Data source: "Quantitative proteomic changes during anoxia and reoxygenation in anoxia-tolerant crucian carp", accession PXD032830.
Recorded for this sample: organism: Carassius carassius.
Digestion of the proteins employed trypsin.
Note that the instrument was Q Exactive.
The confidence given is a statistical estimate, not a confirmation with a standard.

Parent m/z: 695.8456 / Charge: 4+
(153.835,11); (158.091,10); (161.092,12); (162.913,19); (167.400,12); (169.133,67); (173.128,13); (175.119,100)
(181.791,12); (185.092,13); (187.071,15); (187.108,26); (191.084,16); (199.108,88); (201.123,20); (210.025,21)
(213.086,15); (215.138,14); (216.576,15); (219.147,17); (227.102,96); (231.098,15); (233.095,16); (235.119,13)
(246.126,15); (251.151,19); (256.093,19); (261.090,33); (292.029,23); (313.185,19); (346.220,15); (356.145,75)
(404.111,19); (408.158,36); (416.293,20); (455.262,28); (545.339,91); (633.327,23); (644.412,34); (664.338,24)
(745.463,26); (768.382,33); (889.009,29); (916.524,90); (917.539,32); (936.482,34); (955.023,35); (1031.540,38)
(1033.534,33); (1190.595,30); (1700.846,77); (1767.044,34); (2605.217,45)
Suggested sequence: SSPEEADSAMAARPHVLDGNTVELKR
Confidence: highly likely
Competing matches: nothing close
Mods: none
Backbone bonds with an ion: 8 of 25
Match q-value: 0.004
Specificity: one end was not made by the enzyme
Stretches of unproven order: S1-E4, E5-L17, G19-N20, L24-K25
Marked peaks:
158.09,y1-NH3
175.12,y1
356.15,internal PEE
416.29,y3
545.34,y4
644.41,y5
745.46,y6
916.52,y8
1031.54,y9
1190.60,y22++